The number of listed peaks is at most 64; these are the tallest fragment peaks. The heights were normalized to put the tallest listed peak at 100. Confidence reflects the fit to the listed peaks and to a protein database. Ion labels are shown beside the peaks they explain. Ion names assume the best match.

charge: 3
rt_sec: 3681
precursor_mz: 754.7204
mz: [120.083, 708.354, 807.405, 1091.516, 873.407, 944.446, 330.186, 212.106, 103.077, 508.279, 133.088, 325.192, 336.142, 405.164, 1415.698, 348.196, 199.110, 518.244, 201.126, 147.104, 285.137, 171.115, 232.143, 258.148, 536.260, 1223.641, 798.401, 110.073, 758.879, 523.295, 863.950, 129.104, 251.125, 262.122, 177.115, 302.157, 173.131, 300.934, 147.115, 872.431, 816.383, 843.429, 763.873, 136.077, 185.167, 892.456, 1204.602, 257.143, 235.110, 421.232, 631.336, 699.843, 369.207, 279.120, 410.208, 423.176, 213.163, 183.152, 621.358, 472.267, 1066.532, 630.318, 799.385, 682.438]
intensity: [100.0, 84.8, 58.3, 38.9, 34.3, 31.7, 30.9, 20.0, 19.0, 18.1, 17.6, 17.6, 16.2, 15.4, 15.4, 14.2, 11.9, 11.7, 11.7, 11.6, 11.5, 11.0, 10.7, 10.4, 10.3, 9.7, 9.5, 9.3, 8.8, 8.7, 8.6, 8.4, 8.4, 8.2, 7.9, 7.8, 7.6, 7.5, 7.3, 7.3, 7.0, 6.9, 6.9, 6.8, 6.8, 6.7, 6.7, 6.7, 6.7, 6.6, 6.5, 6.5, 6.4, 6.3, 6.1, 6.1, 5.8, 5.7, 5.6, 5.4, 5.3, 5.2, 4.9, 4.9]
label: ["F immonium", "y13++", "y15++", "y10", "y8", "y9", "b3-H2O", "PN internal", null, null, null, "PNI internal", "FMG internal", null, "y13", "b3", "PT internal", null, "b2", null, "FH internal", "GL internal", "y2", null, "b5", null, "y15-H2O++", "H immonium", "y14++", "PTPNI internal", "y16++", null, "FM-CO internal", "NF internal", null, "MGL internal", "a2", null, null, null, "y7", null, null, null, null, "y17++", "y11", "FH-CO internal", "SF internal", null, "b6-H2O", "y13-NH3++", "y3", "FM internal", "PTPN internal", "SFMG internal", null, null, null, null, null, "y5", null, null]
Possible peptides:
1. LSFMGLPTPNIFAGGENFHGR - 99%
Mods: none | Chemical formula: C103H152N28O28S | Monoisotopic mass: 2261.1052 Da | Mass error: +15.1 ppm | Explained intensity: 75% | Backbone bonds with an ion: 15 of 20 | Neutral mass: 2261.139 Da | Residues the ladder does not order: L1-S2, P9-N10, G15-E16, N17-F18, G20-R21

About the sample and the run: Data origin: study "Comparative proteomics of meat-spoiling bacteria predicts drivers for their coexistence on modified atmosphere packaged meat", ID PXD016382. The sample: material: bacterial cells; medium: meat simulation medium; time: exponential growth phase. Protein digestion was performed with trypsin. Instrument = Q Exactive HF-X; fragmentation = HCD.